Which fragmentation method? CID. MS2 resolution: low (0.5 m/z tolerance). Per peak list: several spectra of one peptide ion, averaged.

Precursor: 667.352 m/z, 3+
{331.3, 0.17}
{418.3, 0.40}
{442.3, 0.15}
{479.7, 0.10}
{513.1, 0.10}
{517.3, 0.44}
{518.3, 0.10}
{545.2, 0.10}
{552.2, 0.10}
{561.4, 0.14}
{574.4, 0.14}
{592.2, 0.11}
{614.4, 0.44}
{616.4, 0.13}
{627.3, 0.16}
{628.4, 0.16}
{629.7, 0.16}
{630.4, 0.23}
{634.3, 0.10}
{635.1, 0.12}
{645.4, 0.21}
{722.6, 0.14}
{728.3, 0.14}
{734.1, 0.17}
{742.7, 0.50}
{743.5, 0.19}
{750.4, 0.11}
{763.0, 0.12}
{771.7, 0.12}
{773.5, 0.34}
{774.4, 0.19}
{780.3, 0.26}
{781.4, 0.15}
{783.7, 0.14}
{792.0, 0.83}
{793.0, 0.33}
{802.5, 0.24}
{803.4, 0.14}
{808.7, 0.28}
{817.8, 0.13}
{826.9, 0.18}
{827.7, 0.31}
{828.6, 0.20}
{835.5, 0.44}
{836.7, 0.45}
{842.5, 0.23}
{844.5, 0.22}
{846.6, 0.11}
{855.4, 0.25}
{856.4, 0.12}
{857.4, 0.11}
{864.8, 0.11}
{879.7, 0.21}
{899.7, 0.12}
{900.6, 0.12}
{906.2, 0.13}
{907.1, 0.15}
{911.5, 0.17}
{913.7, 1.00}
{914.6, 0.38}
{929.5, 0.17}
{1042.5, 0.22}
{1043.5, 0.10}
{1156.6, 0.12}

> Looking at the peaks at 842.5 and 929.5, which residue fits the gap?
Measured gap 87.0 versus residue mass 87.0: a match to serine (S).

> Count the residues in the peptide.
20 amino acid residues.

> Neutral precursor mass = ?
Neutral mass = 3 × (m/z − 1.00728) = 1999.034 Da.

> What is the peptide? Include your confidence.
#1 TAGVLGDDLSLNAQQVSGVR - 99%

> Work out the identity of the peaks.
331.3  y3+
418.3  y4+
442.3  b5+
517.3  y5+
518.3  y5+ 13C
614.4  b7+ or b13++
645.4  y6+
742.7  b15++
773.5  y7+
774.4  y7+ 13C
792.0  b16++
835.5  b17++
836.7  y16++
842.5  b9+
844.5  y8+
911.5  b10-H2O+
913.7  b19++
929.5  b10+
1042.5  b11+
1043.5  b11+ 13C
1156.6  b12+

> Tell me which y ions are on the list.
y3, y4, y5, y6, y7, y8 and y16.